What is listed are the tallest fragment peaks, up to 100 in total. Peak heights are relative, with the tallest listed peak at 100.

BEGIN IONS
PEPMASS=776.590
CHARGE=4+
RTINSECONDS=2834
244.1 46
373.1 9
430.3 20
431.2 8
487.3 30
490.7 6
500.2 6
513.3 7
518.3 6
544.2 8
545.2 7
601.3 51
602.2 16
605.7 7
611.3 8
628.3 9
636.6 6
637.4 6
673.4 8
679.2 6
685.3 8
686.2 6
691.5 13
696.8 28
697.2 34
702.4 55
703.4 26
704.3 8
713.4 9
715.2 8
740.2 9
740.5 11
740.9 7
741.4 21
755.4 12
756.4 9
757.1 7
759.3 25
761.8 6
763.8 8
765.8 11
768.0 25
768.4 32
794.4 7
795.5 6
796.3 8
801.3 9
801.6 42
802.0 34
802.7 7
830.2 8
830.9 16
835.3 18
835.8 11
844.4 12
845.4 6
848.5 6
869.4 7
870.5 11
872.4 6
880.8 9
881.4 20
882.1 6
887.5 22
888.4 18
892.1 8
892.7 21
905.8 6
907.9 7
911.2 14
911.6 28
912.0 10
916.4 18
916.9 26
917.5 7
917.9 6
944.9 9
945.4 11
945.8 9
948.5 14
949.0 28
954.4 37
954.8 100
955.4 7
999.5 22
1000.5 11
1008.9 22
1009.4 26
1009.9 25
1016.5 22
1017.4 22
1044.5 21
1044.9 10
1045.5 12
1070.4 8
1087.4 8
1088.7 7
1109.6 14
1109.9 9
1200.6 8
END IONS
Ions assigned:
ion	m/z
y2 +PK	244.1
y3 +E	373.1
y4 +G	430.3
y5 +N	544.2
y6 +G	601.3
y7 +T	702.4
y9 +NA	887.5
y10 +E	1016.5
y11 +A	1087.4
b8	844.4
b15^2+	765.8
b18^2+ +ETA	916.4
b19^2+ +G	945.4
b20^2+ +Q	1008.9
b24^3+	801.6
b29^3+	954.4
y7-NH3	685.3
y8-H2O	755.4
y9-H2O	869.4
y9-NH3	870.5
a5	487.3
b10 or b21^2+	1044.5
y4 iso1	431.2
y6 iso1	602.2
y7 iso1	703.4
b8 iso1	845.4
Leading candidate: KEADAEAEAEGKADDETAGQAENATGNGEPK (prob. 0.99)
Mods: none | Formula: C123H195N37O57 | Calculated monoisotopic mass: 3102.3498 Da | Explained intensity: 35% | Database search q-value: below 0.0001 | Source protein: CSD domain-containing protein (AB1Y20_000256, A0AB34K7L4) | Protein positions: 95-125 | Neutral mass: 3102.331 Da | Stretches of unproven order: K1-E8, A9-D15, E16-A18, N23-A24, P30-K31

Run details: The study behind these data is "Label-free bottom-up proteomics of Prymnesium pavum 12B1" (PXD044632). The specimen is from Prymnesium parvum. Sample conditions: strain: 12B1; material: lyophilized cell pellet; extract: tryptic peptides (urea/SDS lysate). Enzymatic digestion was performed using trypsin. These are CID spectra acquired on Orbitrap Fusion. Fragment m/z values are accurate only to about 0.5.